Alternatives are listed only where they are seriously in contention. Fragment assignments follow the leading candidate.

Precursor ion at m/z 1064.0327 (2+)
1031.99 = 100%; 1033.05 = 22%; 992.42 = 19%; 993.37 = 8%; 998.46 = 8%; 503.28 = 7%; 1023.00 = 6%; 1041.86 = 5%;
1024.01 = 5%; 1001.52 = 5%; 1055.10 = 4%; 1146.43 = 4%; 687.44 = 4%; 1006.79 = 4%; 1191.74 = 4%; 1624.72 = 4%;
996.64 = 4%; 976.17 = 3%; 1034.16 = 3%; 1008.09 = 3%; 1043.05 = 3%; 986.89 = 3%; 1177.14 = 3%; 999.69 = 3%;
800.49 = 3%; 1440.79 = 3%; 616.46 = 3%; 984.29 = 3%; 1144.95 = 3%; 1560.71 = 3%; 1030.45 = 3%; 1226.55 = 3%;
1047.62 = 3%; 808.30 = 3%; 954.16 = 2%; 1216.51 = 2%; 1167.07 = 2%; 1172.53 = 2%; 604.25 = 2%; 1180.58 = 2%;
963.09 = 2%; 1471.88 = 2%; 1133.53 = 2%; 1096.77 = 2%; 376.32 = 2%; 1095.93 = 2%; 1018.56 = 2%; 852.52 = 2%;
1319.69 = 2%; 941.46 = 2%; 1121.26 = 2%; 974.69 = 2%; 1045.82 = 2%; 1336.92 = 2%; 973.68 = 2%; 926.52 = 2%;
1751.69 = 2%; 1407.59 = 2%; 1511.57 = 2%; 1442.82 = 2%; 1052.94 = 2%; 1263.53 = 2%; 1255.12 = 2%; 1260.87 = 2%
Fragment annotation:
- y1, 376.32
- y2, 604.25
- y4, 808.30
- y7, 1180.58
- y9, 1440.79
- y11, 1624.72
- b3, 503.28
- b4, 616.46
- b5, 687.44
- b6, 800.49
- b9, 1191.74
- b10, 1319.69
- y6-H2O, 1047.62
- p-H2O++, 1055.10
Proposed sequence: [+229.1629]-TGDIALM[+15.9949]DEQGFC[+125.0477]K[+229.1629], probability 90%
Modifications: a TMT 6/10/11-plex tag on the N-terminus, oxidation on M7, N-ethylmaleimide on C13 and a TMT 6/10/11-plex tag on K14; Molecular formula: C86[13C]8H149N19[15N]2O30S2; Calculated monoisotopic mass: 2126.0430 Da; Mass error: +3.7 ppm; Backbone bonds with an ion: 9 of 13; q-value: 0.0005; Protein match: Medium-chain acyl-CoA ligase ACSF2, mitochondrial (Acsf2, Q8VCW8); Neutral mass: 2126.051 Da

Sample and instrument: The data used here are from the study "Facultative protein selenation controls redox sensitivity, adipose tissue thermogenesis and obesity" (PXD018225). Sampled organism(s): Mus musculus. enzyme=trypsin. The fragmentation method was CID, and the measurements were made on LTQ Orbitrap Velos. Fragment masses are of low resolution, good to about 0.5 m/z.